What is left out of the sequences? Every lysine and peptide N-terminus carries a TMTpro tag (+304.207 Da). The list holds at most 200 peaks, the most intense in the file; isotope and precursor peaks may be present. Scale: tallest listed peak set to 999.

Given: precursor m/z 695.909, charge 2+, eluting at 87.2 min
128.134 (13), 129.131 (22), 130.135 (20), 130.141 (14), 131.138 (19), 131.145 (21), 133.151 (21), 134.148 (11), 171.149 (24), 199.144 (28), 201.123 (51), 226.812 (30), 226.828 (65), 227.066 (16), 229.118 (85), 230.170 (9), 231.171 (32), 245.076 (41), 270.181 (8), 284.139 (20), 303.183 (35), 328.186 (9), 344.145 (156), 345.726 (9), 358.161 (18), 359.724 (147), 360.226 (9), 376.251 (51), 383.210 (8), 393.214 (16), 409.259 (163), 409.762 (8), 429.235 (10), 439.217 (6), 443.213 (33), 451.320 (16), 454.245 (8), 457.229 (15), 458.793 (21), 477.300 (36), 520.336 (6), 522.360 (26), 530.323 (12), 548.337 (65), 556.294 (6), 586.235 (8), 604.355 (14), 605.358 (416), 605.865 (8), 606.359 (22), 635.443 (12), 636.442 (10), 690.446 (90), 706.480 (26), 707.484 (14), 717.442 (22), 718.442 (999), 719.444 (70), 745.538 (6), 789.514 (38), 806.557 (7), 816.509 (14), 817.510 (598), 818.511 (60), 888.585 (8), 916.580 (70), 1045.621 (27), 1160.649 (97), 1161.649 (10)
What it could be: {"ATAGLVVEDLV": "confident, 99%"}
Modified residues: only the fixed ones
Chemical formula: C56[13C]7H108N12[15N]2O20
Calculated monoisotopic mass: 1389.8040 Da
Matched intensity: 82%
Bond coverage: 9 of 10
Protein's organism: Bdellovibrio bacteriovorus
Assigned peaks: 231.171 (y2), 376.251 (b1), 477.300 (b2), 548.337 (b3), 605.358 (b4), 718.442 (b5), 817.510 (b6), 916.580 (b7), 1045.621 (b8), 1160.649 (b9), 328.186 (y3-H2O), 457.229 (y4-H2O), 556.294 (y5-H2O), 530.323 (b3-H2O), 520.336 (a3), 690.446 (a5), 789.514 (a6), 888.585 (a7), 171.149 (int. VV-CO), 199.144 (int. VV), 201.123 (int. VE-CO), 227.066 (int. ED-H2O), 229.118 (int. VE), 245.076 (int. ED), 270.181 (int. GLV), 344.145 (int. VED), 358.161 (int. EDL), 443.213 (int. VVED), 128.134 (tag reporter), 129.131 (tag reporter), 130.135 (tag reporter), 130.141 (tag reporter), 131.138 (tag reporter), 131.145 (tag reporter), 133.151 (tag reporter), 134.148 (tag reporter), 606.359 (b4 iso1), 719.444 (b5 iso1), 818.511 (b6 iso1), 1161.649 (b9 iso1)

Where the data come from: The analysed material came from Bdellovibrio bacteriovorus HD100. Experimental condition: strain: HD100 and K-12 MG1655; material: cell pellet; genotype: wild type; medium: Ca/HEPES buffer. The proteins underwent trypsin digestion. MS/MS acquired on Orbitrap Fusion Lumos.